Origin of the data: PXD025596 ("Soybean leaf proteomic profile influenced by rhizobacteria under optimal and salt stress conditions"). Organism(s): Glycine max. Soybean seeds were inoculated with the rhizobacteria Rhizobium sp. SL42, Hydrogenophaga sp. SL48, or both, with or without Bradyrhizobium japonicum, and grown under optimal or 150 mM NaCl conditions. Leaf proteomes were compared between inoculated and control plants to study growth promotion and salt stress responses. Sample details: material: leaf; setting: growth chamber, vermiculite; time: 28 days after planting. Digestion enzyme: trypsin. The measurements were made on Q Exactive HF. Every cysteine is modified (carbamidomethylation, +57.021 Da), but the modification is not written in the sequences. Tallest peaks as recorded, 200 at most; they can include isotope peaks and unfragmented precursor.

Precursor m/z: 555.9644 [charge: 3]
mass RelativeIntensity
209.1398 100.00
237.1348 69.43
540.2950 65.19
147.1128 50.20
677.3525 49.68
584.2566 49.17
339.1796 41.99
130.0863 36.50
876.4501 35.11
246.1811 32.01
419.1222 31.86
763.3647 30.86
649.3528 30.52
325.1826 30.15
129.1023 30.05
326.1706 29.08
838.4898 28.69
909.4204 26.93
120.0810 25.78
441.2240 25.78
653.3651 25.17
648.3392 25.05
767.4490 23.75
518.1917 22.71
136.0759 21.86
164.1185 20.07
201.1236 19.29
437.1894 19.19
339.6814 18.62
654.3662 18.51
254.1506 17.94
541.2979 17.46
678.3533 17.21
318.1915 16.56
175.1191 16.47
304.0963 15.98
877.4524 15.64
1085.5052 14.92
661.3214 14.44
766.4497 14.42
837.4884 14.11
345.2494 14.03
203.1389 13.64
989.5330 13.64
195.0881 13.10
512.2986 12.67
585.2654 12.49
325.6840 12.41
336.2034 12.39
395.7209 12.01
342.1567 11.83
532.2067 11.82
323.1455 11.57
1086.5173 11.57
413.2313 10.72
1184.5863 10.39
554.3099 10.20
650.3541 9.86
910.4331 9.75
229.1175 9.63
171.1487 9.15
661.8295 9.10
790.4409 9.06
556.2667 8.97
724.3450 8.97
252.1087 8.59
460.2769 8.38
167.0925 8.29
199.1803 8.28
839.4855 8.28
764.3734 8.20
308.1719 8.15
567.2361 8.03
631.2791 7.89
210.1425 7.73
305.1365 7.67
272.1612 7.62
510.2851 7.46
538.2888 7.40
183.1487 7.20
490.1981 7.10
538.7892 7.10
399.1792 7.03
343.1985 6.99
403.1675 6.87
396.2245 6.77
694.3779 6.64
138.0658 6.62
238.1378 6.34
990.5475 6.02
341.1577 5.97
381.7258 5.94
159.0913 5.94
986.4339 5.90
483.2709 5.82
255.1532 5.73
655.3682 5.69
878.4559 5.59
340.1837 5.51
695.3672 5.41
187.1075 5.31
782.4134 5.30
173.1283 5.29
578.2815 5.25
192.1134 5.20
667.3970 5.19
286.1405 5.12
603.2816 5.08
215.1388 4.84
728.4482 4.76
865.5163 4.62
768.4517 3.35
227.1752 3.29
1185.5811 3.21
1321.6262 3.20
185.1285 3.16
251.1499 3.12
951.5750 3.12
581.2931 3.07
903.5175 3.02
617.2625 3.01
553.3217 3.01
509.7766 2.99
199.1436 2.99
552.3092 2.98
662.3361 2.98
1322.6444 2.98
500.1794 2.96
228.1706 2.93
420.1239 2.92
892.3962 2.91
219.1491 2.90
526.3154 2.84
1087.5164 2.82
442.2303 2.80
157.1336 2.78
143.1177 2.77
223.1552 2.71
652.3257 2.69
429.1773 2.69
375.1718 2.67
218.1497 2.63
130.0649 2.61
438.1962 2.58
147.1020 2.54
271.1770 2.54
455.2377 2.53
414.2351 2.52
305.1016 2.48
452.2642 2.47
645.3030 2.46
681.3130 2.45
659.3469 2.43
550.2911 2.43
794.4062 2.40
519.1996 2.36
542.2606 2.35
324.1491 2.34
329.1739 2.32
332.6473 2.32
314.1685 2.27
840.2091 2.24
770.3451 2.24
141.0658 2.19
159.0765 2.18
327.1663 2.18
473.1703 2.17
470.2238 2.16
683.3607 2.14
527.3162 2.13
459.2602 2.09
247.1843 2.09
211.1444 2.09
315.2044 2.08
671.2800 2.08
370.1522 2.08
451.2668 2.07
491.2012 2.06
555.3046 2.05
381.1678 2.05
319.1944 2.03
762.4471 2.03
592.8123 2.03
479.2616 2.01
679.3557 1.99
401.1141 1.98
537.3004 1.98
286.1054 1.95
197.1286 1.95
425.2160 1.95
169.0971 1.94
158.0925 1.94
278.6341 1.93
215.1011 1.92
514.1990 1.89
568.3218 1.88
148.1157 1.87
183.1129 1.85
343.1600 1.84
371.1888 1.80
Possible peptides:
* HVVFGHIIDGMDVVK | 99%
Elemental formula: C76H120N20O20S
Calculated monoisotopic mass: 1664.8708 Da
Mass error: +0.3 ppm
Share of listed intensity explained: 56%
Cleavages seen: 13 of 14
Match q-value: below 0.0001
Measured neutral mass: 1664.871 Da
Residues whose order the peaks leave open: H1-V2
Peak identities: immonium F (120.0810), y1-H2O (129.1023), y1-NH3 (130.0863), y1 (147.1128), y1 isotope (148.1157), int GH-CO (167.0925), int VV-CO (171.1487), y3^2+ (173.1283), int DV-CO (187.1075), int GH (195.0881), int VV (199.1436), int II-CO (199.1803), int ID-CO (201.1236), a2 (209.1398), a2 isotope (210.1425), a2 2nd isotope (211.1444), int DV (215.1011), int HI-CO (223.1552), int II (227.1752), y2-H2O (228.1706), int ID (229.1175), b2 (237.1348), b2 isotope (238.1378), y2 (246.1811), y2 isotope (247.1843), int HI (251.1499), int IDG (286.1405), int DGM (304.0963), int DGM isotope (305.1016), int GHI (308.1719), int DVV (314.1685), b3-H2O (318.1915), b3-H2O isotope (319.1944), b3 (336.2034), b6^2+ (339.1796), b6^2+ isotope (339.6814), b6^2+ 2nd isotope (340.1837), int FGH (342.1567), int FGH isotope (343.1600), y3 (345.2494), b7^2+ (395.7209), b7^2+ isotope (396.2245), int GMDV (403.1675), int DGMD (419.1222), int DGMD isotope (420.1239), int VFGH (441.2240), int VFGH isotope (442.2303), b8^2+ (452.2642), int FGHI (455.2377), y4 (460.2769), int HIID (479.2616), b4 (483.2709), b9^2+ (509.7766), a5 (512.2986), b10^2+ (538.2888), b10^2+ isotope (538.7892), b5 (540.2950), b5 isotope (541.2979), precursor-NH3^3+ (550.2911), y6 (648.3392), a6 (649.3528), a6 isotope (650.3541), b6-H2O (659.3469), b12^2+ (661.3214), b6 (677.3525), b6 isotope (678.3533), b6 2nd isotope (679.3557), y7 (763.3647), y7 isotope (764.3734), b7 (790.4409), y8 (876.4501), y8 isotope (877.4524), y8 2nd isotope (878.4559), b8 (903.5175), y9 (989.5330), b12 (1321.6262)
Probably co-isolated: GTIALTTYLR (2+, m/z 554.82): b2 (159.0765), y1 (175.1191), b3 (272.1612), b4 (343.1985), y3 (451.2668), y5 (653.3651), y6 (766.4497), y7 (837.4884)